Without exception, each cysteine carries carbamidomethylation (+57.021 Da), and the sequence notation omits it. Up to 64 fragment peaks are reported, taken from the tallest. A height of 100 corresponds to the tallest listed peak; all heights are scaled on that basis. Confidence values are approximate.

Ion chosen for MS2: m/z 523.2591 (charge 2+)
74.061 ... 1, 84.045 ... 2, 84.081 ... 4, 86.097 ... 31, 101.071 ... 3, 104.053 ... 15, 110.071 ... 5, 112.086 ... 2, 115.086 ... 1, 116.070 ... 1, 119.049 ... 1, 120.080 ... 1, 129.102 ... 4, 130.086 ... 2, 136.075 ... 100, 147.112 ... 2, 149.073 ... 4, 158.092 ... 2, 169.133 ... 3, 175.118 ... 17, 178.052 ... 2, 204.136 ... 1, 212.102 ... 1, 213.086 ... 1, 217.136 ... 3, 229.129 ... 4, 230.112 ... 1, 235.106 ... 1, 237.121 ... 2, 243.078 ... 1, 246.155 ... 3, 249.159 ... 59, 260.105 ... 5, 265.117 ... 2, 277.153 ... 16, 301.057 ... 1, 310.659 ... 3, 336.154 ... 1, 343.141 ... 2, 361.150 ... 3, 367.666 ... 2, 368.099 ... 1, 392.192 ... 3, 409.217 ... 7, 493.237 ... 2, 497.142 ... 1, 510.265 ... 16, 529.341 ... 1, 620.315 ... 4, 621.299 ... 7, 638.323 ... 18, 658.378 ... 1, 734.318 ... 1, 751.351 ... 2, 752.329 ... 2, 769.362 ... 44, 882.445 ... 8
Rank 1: YLMQTYAR, almost certain
Modified residues: none; Calculated monoisotopic mass: 1044.5063 Da; Error: -2.5 ppm; Explained intensity: 89%; Precursor neutral mass: 1044.504 Da; Stretches of unproven order: none
Peaks accounted for:
74.061 ... 1 Imm-T, 84.045 ... 2 Imm-Q-NH3, 84.081 ... 4 unknown, 86.097 ... 31 Imm-L/I, 101.071 ... 3 Imm-Q, 104.053 ... 15 Imm-M, 110.071 ... 5 unknown, 112.086 ... 2 Imm-R-NH3, 115.086 ... 1 unknown, 116.070 ... 1 unknown, 119.049 ... 1 unknown, 120.080 ... 1 unknown, 129.102 ... 4 unknown, 130.086 ... 2 unknown, 136.075 ... 100 Imm-Y, 147.112 ... 2 unknown, 149.073 ... 4 unknown, 158.092 ... 2 y1-NH3+, 169.133 ... 3 unknown, 175.118 ... 17 y1+, 178.052 ... 2 unknown, 204.136 ... 1 unknown, 212.102 ... 1 QT-H2O internal, 213.086 ... 1 unknown, 217.136 ... 3 unknown, 229.129 ... 4 y2-NH3+, 230.112 ... 1 QT internal, 235.106 ... 1 YA internal, 237.121 ... 2 TY-CO internal, 243.078 ... 1 unknown, 246.155 ... 3 y2+, 249.159 ... 59 a2+, 260.105 ... 5 MQ internal, 265.117 ... 2 TY internal, 277.153 ... 16 b2+, 301.057 ... 1 unknown, 310.659 ... 3 y5-H2O++, 336.154 ... 1 TYA internal, 343.141 ... 2 MQT-H2O internal, 361.150 ... 3 MQT internal, 367.666 ... 2 unknown, 368.099 ... 1 unknown, 392.192 ... 3 y3-NH3+, 409.217 ... 7 y3+, 493.237 ... 2 y4-NH3+, 497.142 ... 1 unknown, 510.265 ... 16 y4+, 529.341 ... 1 unknown, 620.315 ... 4 y5-H2O+, 621.299 ... 7 y5-NH3+, 638.323 ... 18 y5+, 658.378 ... 1 unknown, 734.318 ... 1 unknown, 751.351 ... 2 y6-H2O+, 752.329 ... 2 y6-NH3+, 769.362 ... 44 y6+, 882.445 ... 8 y7+

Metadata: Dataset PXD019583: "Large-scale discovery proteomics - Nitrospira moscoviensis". The sample material stems from Nitrospira moscoviensis. Recorded for this sample: run type: fraction series; strain: M-1; genome: NZ_CP011801.1; material: cells; medium: NOB mineral salts medium with nitrite; setting: membrane bioreactor, steady state; extract: soluble protein fraction, high pH reversed-phase fractionated; fraction: high pH fraction 3. Proteins were proteolysed with trypsin. Tandem mass spectra were obtained on Q Exactive.